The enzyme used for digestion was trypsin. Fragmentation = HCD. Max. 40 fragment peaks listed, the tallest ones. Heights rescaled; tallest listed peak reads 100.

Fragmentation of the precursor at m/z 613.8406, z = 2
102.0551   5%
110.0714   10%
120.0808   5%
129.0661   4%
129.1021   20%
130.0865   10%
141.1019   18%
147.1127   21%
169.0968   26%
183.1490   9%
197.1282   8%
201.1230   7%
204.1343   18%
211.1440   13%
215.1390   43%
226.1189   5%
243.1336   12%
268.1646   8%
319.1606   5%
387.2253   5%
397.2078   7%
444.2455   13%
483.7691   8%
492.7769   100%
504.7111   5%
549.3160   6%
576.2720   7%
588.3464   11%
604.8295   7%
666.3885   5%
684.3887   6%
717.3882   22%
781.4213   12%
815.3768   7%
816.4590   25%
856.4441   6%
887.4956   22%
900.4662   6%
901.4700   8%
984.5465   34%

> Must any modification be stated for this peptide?
Modified: yes (deamidation on N9).

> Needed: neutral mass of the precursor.
1225.667 Da, from (m/z − 1.00728) × 2.

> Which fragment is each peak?
y1 147.1127, y2 204.1343, y3 319.1606, y5 588.3464, y6 717.3882, y7 816.4590, y8 887.4956, y9 984.5465, y9++ 492.7769, y10++ 549.3160, b2 243.1336, y1-H2O 129.1021, y1-NH3 130.0865, y9-H2O++ 483.7691, a1 102.0551, a2 215.1390, prec-H2O++ 604.8295, int. PA-CO 141.1019, int. PA 169.0968, int. LP-CO 183.1490, int. LP 211.1440, int. PAV 268.1646, int. PAVE 397.2078, int. PAVELR 666.3885

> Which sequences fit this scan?
ELPAVELRN[+0.9840]GK (confident)

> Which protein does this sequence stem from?
Ubiquitin carboxyl-terminal hydrolase 3 (USP3, Q9Y6I4), residues 189 to 199.

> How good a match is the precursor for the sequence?
Computed m/z 613.8406, giving 0.0 ppm error.

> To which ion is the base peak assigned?
You are looking at y9++ at m/z 492.7769, which corresponds to the last 9 residues (PAVELRNGK), charge 2+.

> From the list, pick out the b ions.
b2.